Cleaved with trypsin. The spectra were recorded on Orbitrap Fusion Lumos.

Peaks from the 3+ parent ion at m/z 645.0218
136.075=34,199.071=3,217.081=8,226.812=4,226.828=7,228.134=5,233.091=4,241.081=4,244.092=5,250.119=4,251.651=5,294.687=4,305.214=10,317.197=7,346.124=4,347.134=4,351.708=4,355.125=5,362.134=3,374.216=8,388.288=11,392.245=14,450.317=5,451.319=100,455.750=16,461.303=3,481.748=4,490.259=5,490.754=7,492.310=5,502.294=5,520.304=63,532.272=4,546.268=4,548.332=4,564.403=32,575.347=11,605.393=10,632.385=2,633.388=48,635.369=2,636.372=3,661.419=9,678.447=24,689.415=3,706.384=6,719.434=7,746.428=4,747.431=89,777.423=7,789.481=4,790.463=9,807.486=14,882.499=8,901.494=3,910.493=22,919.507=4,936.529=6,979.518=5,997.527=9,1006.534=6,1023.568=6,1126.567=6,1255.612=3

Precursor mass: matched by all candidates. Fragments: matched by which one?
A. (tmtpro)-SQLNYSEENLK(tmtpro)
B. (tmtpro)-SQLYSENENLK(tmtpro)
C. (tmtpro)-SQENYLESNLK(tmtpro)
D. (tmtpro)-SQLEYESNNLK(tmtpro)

Option A.

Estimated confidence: 99%
Annotated peaks: 136.075 = Y immonium, 199.071 = internal SE-H2O, 217.081 = internal SE, 228.134 = internal LN, 244.092 = internal EN, 305.214 = tag ion, 346.124 = internal SEE, 392.245 = b1, 451.319 = y1, 492.310 = a2, 502.294 = b2-H2O, 520.304 = b2, 564.403 = y2, 605.393 = a3, 633.388 = b3, 661.419 = y3-NH3, 678.447 = y3, 719.434 = a4, 747.431 = b4, 789.481 = y4-H2O, 790.463 = y4-NH3, 807.486 = y4, 882.499 = a5, 910.493 = b5, 919.507 = y5-NH3, 936.529 = y5, 979.518 = b6-H2O, 997.527 = b6, 1006.534 = y6-NH3, 1023.568 = y6, 1126.567 = b7, 1255.612 = b8